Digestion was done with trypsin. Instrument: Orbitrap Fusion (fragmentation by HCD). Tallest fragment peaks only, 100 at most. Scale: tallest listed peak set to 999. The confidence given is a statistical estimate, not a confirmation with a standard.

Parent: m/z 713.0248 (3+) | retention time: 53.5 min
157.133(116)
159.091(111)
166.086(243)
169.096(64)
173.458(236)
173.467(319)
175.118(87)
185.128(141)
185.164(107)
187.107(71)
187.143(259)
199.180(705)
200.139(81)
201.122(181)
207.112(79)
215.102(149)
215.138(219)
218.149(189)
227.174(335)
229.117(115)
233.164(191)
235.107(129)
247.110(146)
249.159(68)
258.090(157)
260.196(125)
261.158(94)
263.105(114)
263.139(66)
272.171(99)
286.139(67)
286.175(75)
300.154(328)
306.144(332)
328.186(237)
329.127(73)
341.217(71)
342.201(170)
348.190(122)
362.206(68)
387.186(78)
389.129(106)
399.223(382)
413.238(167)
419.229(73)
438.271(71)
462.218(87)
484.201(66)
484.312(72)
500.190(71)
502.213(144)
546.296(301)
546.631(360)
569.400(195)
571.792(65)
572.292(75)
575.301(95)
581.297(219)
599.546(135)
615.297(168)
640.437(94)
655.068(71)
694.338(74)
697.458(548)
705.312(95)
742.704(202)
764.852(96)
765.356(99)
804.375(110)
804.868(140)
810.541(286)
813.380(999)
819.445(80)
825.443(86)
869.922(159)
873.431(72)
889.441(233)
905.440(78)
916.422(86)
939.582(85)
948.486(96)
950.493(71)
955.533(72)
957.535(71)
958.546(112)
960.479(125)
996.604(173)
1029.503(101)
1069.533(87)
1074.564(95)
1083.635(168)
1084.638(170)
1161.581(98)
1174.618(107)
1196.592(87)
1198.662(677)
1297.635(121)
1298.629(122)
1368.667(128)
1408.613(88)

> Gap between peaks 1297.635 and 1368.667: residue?
The gap equals 71.032 and corresponds to alanine (A), which has a residue mass of 71.037.

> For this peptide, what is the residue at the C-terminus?
Lysine [K].

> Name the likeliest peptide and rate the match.
VDIALPC(+57.02)ATQNELHLEDAK
Match confidence: very strong, 99%

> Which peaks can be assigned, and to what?
218.15 = y2, 462.22 = y4, 575.30 = y5, 825.44 = y7, 1196.59 = y10, 1297.64 = y11, 1368.67 = y12, 764.85 = y13(2+), 813.38 = y14(2+), 869.92 = y15(2+), 905.44 = y16(2+), 215.10 = b2, 328.19 = b3, 399.22 = b4, 1069.53 = b10, 200.14 = y2-H2O, 201.12 = y2-NH3, 804.38 = y14-H2O(2+), 804.87 = y14-NH3(2+), 187.11 = a2, 300.15 = internal DIA, 329.13 = internal PC(+57.02)A, 413.24 = internal DIAL, 765.36 = y13(2+)+i, 1298.63 = y11+i

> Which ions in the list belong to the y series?
y2, y4, y5, y7, y10, y11, y12, y13, y14, y15 and y16.

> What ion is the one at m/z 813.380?
That peak, m/z 813.380, is y14(2+): the last 14 residues (PCATQNELHLEDAK), charge 2+.

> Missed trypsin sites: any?
None were missed.

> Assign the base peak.
Peak m/z 813.380 -> y14(2+): the last 14 residues (PCATQNELHLEDAK), charge 2+.